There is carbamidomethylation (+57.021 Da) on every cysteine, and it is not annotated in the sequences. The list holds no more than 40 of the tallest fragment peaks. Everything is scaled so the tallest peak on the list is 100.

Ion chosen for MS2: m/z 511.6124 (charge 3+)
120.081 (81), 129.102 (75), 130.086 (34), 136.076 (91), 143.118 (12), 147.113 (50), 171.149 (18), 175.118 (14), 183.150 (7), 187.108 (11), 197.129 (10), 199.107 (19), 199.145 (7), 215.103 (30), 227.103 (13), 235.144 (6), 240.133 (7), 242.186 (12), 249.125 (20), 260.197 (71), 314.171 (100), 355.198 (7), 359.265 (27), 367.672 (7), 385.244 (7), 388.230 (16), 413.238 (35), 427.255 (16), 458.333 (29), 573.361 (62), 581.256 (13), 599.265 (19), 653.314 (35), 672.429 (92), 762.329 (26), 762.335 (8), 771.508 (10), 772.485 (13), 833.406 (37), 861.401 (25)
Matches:
  PEKEDYVVDVVLK: 0.99
Molecular formula: C70H113N15O23
Monoisotopic mass: 1531.8134 Da
Matched intensity: 78%
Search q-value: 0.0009
From protein: Pyruvate decarboxylase (BJF96_g10023, A0A2J8D0J1)
Protein positions: 202-214
Cleavage: one end was not made by the enzyme
Order not shown by the fragments: P1-E2, E4-D5
Ion assignments:
120.081 81 n/a
129.102 75 y1-H2O+
130.086 34 y1-NH3+
136.076 91 imm. Y
143.118 12 n/a
147.113 50 y1+
171.149 18 internal VV-CO
175.118 14 n/a
183.150 7 n/a
187.108 11 internal VD-CO
197.129 10 n/a
199.107 19 a2+
199.145 7 internal VV
215.103 30 internal VD
227.103 13 b2+
235.144 6 n/a
240.133 7 n/a
242.186 12 y2-H2O+
249.125 20 n/a
260.197 71 y2+
314.171 100 internal VVD
355.198 7 b3+
359.265 27 y3+
367.672 7 n/a
385.244 7 n/a
388.230 16 n/a
413.238 35 internal VVDV
427.255 16 internal DVVL
458.333 29 y4+
573.361 62 y5+
581.256 13 b5-H2O+
599.265 19 b5+
653.314 35 n/a
672.429 92 y6+
762.329 26 b6+
762.335 8 n/a
771.508 10 n/a
772.485 13 n/a
833.406 37 a7+
861.401 25 b7+

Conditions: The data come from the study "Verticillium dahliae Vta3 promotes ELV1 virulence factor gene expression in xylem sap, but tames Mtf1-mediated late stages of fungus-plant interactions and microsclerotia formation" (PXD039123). Material from Verticillium dahliae JR2 was analysed. Sample conditions: strain: JR2; material: mycelium; medium: potato dextrose medium; time: 5 days growth; extract: GFP-Trap pull-down eluate. Digestion: trypsin. Spectrometer: Q Exactive HF. Peaks come from MaxQuant's processed lists, in which most multiply charged fragments are given as 1+.